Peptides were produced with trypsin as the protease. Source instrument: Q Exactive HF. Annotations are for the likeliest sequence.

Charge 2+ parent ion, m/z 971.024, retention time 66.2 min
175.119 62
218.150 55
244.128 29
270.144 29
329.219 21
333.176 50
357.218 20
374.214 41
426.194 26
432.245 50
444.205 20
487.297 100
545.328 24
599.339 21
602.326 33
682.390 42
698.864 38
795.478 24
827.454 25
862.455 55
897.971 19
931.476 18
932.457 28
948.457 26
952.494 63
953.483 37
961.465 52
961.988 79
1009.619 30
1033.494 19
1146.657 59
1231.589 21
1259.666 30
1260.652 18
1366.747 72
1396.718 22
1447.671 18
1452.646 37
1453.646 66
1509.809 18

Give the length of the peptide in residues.
18 amino acid residues.

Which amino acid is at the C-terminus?
K (lysine).

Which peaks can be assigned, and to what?
mz,ion
218.150,y2 +AK
333.176,y3 +D
432.245,y4 +V
545.328,y5 +I
682.390,y6 +H
795.478,y7 +L
1146.657,y10 +HTI
1366.747,y12 +GY
827.454,y15^2 +SSI
932.457,b9
1033.494,b10 +T
1259.666,b12 +IL
1396.718,b13 +H
698.864,b13^2
1509.809,b14 +I
862.455,b16^2 +VD
897.971,b17^2 +A
270.144,b3-H2O
444.205,b5-H2O

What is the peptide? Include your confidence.
TSVSSIGYHTILHIVDAK
Conf.: 99%
Close rivals: none found

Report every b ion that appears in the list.
b9, b10, b12, b13, b14, b16 and b17.

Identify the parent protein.
non-specific serine/threonine protein kinase (A0A7M7T6N7), residues 6366 to 6383; the same sequence is also encoded elsewhere (other genes: 9).